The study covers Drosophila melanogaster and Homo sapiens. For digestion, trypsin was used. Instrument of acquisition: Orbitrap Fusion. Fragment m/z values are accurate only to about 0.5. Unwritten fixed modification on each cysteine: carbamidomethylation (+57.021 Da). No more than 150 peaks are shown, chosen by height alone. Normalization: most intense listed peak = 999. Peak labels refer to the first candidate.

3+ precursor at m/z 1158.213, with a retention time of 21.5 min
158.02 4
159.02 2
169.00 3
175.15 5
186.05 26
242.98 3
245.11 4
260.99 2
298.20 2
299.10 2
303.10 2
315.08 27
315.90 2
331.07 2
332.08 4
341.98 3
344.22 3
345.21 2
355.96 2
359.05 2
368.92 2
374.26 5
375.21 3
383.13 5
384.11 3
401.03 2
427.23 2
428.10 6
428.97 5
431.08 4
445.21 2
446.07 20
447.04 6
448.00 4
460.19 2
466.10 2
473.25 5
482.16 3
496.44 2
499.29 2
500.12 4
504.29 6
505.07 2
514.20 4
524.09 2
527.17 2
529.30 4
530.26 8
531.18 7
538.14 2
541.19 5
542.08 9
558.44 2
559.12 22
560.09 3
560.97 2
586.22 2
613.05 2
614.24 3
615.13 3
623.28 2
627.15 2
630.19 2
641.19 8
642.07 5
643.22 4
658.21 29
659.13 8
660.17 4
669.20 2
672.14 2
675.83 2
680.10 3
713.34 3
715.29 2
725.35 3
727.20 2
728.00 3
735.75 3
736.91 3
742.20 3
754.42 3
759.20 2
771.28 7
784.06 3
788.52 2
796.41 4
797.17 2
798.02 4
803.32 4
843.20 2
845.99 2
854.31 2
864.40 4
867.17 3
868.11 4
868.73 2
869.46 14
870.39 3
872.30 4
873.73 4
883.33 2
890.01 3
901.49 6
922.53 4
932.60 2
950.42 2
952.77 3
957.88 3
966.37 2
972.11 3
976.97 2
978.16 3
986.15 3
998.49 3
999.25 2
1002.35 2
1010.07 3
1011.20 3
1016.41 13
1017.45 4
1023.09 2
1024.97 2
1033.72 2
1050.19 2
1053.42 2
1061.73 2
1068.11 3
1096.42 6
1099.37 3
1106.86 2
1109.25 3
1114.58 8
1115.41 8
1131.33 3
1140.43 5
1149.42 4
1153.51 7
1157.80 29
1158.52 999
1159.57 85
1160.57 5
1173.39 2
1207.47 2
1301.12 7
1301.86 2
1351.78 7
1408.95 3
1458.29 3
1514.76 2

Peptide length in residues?
30 residues in total.

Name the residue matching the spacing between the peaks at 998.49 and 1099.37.
The spacing comes out at 100.88. That corresponds to threonine (T), residue mass 101.05.

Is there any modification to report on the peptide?
No, nothing to report.

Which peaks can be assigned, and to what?
m/z 175.15: y1
m/z 303.10: y2
m/z 431.08: y3
m/z 530.26: y4
m/z 869.46: y7
m/z 998.49: y8
m/z 1099.37: y9
m/z 986.15: y17++
m/z 1301.12: y22++
m/z 1351.78: y23++
m/z 186.05: b2
m/z 315.08: b3
m/z 446.07: b4
m/z 559.12: b5
m/z 658.21: b6
m/z 771.28: b7
m/z 872.30: b8
m/z 976.97: y17-H2O++
m/z 169.00: b2-NH3
m/z 428.10: b4-H2O
m/z 541.19: b5-H2O
m/z 542.08: b5-NH3
m/z 641.19: b6-NH3
m/z 854.31: b8-H2O
m/z 447.04: b4 isotope
m/z 560.09: b5 isotope
m/z 659.13: b6 isotope
m/z 870.39: y7 isotope

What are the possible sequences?
NAEMLVITPCDEENEKEGKGETEPEIVQQR (0.99)

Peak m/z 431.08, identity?
m/z 431.08 is labelled y3, which refers to the last 3 residues (QQR), charge 1+.

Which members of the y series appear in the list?
y1, y2, y3, y4, y7, y8, y9, y17, y22 and y23.